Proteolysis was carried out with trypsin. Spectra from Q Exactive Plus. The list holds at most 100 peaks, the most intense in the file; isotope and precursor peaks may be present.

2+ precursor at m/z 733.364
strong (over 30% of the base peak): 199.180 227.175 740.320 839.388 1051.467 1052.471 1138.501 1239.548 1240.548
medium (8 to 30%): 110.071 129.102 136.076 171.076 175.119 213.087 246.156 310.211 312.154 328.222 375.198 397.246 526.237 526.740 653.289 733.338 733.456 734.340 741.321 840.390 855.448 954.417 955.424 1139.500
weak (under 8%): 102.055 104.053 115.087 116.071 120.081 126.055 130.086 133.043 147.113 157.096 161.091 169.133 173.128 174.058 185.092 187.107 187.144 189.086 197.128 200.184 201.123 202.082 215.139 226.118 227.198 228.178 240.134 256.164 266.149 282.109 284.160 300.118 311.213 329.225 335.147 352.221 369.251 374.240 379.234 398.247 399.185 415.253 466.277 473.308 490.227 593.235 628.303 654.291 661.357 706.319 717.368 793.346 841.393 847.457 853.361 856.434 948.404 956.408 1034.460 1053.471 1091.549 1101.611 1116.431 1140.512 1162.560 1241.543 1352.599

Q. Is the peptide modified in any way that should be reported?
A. No.

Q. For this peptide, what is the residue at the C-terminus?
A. R, that is, arginine.

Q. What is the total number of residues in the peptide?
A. A total of 13 residues.

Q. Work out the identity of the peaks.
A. 175.119 is y1 +R | 246.156 is y2 +A | 375.198 is y3 +E | 490.227 is y4 +D | 653.289 is y5 +Y | 740.320 is y6 +S | 839.388 is y7 +V | 954.417 is y8 +D | 1051.467 is y9 +P | 526.237 is y9 2+ | 1138.501 is y10 +S | 1239.548 is y11 +T | 227.175 is b2 +LL | 328.222 is b3 +T | 415.253 is b4 +S | 310.211 is b3-H2O | 397.246 is b4-H2O | 199.180 is a2 | 157.096 is internal-SP-CO | 161.091 is internal-TS-CO | 171.076 is internal-TS-H2O | 185.092 is internal-SP | 187.107 is internal-VS | 187.144 is internal-LT-CO | 189.086 is internal-TS | 197.128 is internal-LT-H2O | 213.087 is internal-PD | 215.139 is internal-LT | 282.109 is internal-SPD-H2O | 300.118 is internal-SPD | 312.154 is internal-PDV | 399.185 is internal-SPDV | 102.055 is immonium E | 136.076 is immonium Y | 200.184 is a2 13C | 228.178 is b2 13C | 311.213 is b3-H2O 13C | 329.225 is b3 13C | 398.247 is b4-H2O 13C | 526.740 is y9 2+ 13C | 654.291 is y5 13C | 741.321 is y6 13C | 840.390 is y7 13C | 841.393 is y7 13C2 | 955.424 is y8 13C | 1052.471 is y9 13C | 1053.471 is y9 13C2 | 1139.500 is y10 13C | 1140.512 is y10 13C2 | 1240.548 is y11 13C | 1241.543 is y11 13C2

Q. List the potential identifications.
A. LLTSPDVSYDEAR 99%